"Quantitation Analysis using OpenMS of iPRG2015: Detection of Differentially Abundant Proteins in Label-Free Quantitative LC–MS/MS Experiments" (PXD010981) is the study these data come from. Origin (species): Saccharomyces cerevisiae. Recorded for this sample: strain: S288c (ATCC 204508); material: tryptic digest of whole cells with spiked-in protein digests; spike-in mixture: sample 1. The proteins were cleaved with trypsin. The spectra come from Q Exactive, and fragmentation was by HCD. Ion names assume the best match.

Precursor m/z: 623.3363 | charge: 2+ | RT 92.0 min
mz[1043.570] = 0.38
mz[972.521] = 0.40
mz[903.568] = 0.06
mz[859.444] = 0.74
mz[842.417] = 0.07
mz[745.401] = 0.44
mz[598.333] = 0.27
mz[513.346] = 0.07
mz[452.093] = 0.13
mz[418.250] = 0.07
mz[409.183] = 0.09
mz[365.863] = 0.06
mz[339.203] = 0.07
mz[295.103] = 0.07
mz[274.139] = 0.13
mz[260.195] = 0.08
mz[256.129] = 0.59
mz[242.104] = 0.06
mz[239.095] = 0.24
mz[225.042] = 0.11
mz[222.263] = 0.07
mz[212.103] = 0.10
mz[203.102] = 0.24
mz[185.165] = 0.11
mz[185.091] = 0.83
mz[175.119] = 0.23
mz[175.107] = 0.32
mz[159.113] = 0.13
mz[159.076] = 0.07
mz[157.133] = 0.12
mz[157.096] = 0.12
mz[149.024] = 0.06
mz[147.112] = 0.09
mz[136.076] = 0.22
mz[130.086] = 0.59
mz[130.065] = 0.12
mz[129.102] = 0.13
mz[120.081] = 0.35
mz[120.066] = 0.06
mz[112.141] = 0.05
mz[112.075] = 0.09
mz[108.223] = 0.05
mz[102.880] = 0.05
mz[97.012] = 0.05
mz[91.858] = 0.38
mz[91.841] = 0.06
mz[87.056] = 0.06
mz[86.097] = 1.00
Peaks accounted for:
y1 +R 175.119
y4 +FLY 598.333
y5 +F 745.401
y6 +N 859.444
y7 +I 972.521
y8 +A 1043.570
b2 +TT 203.102
b3 +A 274.139
y6-17 842.417
b2-18 185.091
b3-18 256.129
a2 175.107
internal-NFF 409.183
immonium L/I 86.097
immonium N 87.056
immonium F 120.081
immonium Y 136.076
Best candidate: TTAINFFLYR, very strong
Modified residues: none
Intensity explained: 64%
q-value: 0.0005
Protein's organism: Saccharomyces cerevisiae
Neutral mass: 1244.658 Da
Stretches of unproven order: F7-Y9